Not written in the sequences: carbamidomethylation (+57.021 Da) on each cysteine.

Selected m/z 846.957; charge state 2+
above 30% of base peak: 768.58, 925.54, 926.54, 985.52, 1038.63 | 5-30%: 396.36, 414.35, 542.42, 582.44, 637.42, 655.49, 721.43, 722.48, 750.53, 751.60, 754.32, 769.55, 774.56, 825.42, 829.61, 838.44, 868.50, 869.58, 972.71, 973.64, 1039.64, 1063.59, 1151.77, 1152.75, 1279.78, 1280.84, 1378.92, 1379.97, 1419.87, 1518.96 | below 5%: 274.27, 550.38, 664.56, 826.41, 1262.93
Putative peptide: GEKVQLIGFGNFEVR
Reliability: high, 99%
Close rivals: none found
Mods: none | Chemical formula: C77H121N21O22 | Calculated mass: 1691.8995 Da | Matched intensity: 87% | Cleavages seen: 12 of 14 | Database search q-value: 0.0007 | Source protein: DNA-binding protein HU (hup, Q99U17) | Position in protein: 39-53 | Protein's organism: Staphylococcus aureus | Neutral mass: 1691.899 Da | Order not shown by the fragments: G1-E2, F12-E13
Marked peaks: {"y2": 274.27, "b4-H2O": 396.36, "b4": 414.35, "b5": 542.42, "y4": 550.38, "b6-H2O": 637.42, "b6": 655.49, "y5": 664.56, "y6": 721.43, "y6 iso1": 722.48, "b7-H2O": 750.53, "y13 2+": 754.32, "b7": 768.58, "b7 iso1": 769.55, "b8": 825.42, "b8 iso1": 826.41, "y7": 868.50, "y7 iso1": 869.58, "y8": 925.54, "y8 iso1": 926.54, "b9": 972.71, "b9 iso1": 973.64, "y9": 1038.63, "y9 iso1": 1039.64, "y10": 1151.77, "y10 iso1": 1152.75, "y11": 1279.78, "y11 iso1": 1280.84, "y12": 1378.92, "y12 iso1": 1379.97, "b13": 1419.87, "b14": 1518.96}

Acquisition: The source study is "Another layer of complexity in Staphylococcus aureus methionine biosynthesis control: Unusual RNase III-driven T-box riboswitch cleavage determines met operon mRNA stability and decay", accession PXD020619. This sample is of Staphylococcus aureus subsp. aureus str. Newman origin. Protein cleavage by trypsin. Low-resolution MS/MS; allow 0.5 m/z on fragment masses.